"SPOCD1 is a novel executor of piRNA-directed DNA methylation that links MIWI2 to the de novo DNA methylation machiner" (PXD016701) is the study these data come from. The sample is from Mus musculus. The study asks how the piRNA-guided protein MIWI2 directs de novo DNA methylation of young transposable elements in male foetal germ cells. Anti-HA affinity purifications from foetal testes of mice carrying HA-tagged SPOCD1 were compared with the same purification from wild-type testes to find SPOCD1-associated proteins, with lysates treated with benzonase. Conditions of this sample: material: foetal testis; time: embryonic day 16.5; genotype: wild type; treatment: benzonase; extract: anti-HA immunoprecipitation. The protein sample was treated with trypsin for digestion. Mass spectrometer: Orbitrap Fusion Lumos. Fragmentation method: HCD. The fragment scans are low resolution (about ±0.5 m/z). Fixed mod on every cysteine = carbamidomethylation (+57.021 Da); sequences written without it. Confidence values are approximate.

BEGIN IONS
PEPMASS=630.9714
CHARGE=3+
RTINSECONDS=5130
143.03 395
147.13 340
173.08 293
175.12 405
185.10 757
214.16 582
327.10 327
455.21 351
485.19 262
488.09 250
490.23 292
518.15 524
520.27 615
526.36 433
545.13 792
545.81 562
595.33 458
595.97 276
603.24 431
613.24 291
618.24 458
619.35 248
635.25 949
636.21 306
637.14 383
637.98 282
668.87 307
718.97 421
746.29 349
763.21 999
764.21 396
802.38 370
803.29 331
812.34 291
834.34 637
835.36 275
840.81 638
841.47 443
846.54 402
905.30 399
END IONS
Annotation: [(143.03, "b2"), (175.12, "y1"), (214.16, "b3"), (327.10, "b4"), (455.21, "b5"), (485.19, "b10-18^2 or b10-17^2"), (488.09, "y9-17^2 or y9-18^2"), (520.27, "y4"), (545.13, "y10^2"), (618.24, "b6"), (619.35, "b6 13C"), (635.25, "y5"), (636.21, "y5 13C"), (637.14, "y12^2"), (718.97, "y13^2"), (763.21, "y6"), (764.21, "y6 13C"), (802.38, "b8"), (834.34, "y7"), (835.36, "y7 13C"), (905.30, "y8")]
Putative peptide: AAALQYPSPSAAQDMVDR
Confidence in the match: 0.99
Modifications: none | Monoisotopic mass: 1889.8942 Da | Error: -0.9 ppm | Matched intensity: 56% | Cleavages seen: 12 of 17 | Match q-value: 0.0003 | Source protein: Breast cancer anti-estrogen resistance protein 1 (Bcar1, Q61140) | Taxon: Mus musculus | Precursor neutral mass: 1889.892 Da | Order not fixed by the main ion series: P7-S8, P9-S10, M15-D17